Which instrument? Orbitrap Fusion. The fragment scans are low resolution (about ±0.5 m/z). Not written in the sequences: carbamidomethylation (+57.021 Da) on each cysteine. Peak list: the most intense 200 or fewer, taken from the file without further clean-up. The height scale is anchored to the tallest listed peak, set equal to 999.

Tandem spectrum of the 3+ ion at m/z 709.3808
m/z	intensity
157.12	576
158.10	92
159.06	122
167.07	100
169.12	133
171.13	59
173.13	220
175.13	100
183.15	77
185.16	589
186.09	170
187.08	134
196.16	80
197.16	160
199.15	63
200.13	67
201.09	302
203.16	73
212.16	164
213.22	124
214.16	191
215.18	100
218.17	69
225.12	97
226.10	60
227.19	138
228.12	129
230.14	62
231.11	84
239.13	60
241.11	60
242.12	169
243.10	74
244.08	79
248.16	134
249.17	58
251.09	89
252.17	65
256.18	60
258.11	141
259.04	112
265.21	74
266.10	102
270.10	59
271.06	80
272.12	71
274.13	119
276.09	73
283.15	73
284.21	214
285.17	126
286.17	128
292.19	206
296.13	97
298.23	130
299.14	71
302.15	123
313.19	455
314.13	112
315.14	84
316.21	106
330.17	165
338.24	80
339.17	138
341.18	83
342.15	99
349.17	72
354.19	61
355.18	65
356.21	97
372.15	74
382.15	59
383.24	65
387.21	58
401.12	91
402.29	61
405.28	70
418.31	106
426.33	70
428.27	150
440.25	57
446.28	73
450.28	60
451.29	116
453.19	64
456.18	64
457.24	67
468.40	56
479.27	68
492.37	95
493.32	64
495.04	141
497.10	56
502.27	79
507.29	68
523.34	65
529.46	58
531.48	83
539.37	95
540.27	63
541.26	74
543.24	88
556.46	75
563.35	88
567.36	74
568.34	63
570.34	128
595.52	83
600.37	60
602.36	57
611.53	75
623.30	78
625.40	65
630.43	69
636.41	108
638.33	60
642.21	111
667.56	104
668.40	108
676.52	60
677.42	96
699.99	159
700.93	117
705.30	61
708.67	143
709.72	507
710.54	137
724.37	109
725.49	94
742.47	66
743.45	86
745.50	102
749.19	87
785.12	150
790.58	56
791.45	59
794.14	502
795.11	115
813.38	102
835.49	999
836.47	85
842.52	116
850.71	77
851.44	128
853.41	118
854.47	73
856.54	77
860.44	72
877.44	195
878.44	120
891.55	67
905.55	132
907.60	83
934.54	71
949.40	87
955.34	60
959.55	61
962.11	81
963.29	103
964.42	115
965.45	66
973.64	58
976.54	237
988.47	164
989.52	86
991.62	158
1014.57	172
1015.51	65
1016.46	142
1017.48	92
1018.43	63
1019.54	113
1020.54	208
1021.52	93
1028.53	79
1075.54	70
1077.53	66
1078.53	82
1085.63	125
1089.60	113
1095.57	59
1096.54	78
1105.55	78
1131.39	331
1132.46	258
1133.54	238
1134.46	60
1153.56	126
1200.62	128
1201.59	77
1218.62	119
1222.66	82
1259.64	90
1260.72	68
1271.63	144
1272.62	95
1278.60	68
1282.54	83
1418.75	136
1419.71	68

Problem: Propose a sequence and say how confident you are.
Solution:
  AIQINPAFADAHSNLASIHK[Label:13C(6)15N(2)] (prob. 0.99)

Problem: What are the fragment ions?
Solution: y2 = 292.19; y3 = 405.28; y4 = 492.37; y5 = 563.35; y6 = 676.52; y8 = 877.44; y9 = 1014.57; y10 = 1085.63; y10 2+ = 543.24; y11 = 1200.62; y12 = 1271.63; y12 2+ = 636.41; y13 = 1418.75; y14 2+ = 745.50; y15 2+ = 794.14; y17 2+ = 907.60; b2 = 185.16; b3 = 313.19; b4 = 426.33; b12 2+ = 625.40; y2-H2O = 274.13; y8-NH3 = 860.44; b2-H2O = 167.07; b3-NH3 = 296.13; a2 = 157.12; y8 M+1 = 878.44; y9 M+1 = 1015.51; y11 M+1 = 1201.59; y12 M+1 = 1272.62; y13 M+1 = 1419.71

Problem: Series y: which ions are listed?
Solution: y2, y3, y4, y5, y6, y8, y9, y10, y11, y12, y13, y14, y15 and y17.

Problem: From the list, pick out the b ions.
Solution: b2, b3, b4 and b12.